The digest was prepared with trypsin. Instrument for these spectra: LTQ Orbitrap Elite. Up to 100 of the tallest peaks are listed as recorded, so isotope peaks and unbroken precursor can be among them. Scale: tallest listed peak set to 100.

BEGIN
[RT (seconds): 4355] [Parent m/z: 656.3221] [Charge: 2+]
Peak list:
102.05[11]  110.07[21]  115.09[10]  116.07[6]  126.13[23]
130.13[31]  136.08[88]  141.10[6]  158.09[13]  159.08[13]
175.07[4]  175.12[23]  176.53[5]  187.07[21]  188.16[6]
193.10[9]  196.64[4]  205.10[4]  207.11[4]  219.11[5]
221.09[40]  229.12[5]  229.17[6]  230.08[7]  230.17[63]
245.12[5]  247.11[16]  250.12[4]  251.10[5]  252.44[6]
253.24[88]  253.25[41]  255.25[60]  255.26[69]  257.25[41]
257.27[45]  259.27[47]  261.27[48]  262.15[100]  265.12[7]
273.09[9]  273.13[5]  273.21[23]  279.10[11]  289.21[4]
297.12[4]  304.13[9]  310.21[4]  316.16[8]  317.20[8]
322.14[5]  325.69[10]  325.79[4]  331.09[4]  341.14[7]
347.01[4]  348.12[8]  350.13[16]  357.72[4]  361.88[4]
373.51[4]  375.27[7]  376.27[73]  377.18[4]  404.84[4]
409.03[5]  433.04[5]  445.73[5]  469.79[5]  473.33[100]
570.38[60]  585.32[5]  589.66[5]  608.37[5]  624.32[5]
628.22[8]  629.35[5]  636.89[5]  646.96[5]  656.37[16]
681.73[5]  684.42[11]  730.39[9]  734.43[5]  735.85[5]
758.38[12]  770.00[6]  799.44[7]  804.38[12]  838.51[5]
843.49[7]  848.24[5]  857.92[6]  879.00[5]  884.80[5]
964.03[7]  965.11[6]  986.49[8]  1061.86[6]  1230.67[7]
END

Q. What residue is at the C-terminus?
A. Lysine (K)

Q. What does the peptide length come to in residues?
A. Peptide length = 9 residues.

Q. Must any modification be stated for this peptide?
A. Yes, the peptide has a TMT 6/10/11-plex tag on K9.

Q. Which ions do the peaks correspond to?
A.
- y1, 376.27
- y2, 473.33
- y3, 570.38
- y4, 684.42
- y5, 799.44
- b2, 221.09
- b3, 350.13
- b5, 628.22
- a2, 193.10
- a3, 322.14
- immonium E, 102.05
- immonium Y, 136.08
- cleaved tag, 230.17
- tag reporter, 126.13
- tag reporter, 130.13

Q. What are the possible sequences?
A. YGEYDNPPK(+229.16) (0.99)

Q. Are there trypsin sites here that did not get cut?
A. Zero missed sites.

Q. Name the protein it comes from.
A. Iron-binding zinc finger CDGSH type domain-containing protein (MGAL_10B089103, A0A8B6GLU3), residues 41 to 49; it is shared, with other genes numbering 1.

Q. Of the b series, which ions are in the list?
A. b2, b3 and b5.